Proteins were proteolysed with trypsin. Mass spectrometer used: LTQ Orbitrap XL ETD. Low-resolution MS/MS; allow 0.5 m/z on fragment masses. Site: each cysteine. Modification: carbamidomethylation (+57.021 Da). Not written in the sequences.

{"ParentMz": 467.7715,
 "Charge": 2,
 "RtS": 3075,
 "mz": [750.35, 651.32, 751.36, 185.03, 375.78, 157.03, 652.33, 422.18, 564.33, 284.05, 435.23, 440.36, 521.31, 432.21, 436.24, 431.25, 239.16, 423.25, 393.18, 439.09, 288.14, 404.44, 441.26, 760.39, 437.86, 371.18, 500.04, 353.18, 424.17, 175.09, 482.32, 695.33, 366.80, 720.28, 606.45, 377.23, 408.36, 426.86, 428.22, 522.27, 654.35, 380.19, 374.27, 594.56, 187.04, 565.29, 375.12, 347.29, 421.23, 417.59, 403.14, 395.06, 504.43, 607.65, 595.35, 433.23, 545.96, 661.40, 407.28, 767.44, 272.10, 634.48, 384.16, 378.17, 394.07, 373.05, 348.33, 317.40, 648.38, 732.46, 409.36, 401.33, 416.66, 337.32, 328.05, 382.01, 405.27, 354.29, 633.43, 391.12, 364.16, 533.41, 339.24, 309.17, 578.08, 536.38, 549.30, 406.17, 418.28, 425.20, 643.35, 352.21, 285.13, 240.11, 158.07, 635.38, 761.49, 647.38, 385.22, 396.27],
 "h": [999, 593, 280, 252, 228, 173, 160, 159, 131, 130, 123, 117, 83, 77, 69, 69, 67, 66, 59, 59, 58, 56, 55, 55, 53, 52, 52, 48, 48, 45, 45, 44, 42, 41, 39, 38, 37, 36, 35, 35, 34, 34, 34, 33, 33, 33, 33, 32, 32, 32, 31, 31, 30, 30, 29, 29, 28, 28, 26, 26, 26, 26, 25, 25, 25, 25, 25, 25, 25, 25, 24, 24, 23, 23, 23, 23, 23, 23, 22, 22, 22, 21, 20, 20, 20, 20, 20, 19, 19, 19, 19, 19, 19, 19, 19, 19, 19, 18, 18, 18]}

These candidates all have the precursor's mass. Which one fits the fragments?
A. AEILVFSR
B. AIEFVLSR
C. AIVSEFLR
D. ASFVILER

C, namely AIVSEFLR.

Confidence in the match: confident
Annotation:
mz,ion
157.03,y1-H2O or a2
175.09,y1
185.03,b2
284.05,b3
288.14,y2
353.18,b4-H2O
371.18,b4
375.78,y6++
435.23,y3
564.33,y4
565.29,y4 M+1
651.32,y5
652.33,y5 M+1
750.35,y6
751.36,y6 M+1
760.39,b7
761.49,b7 M+1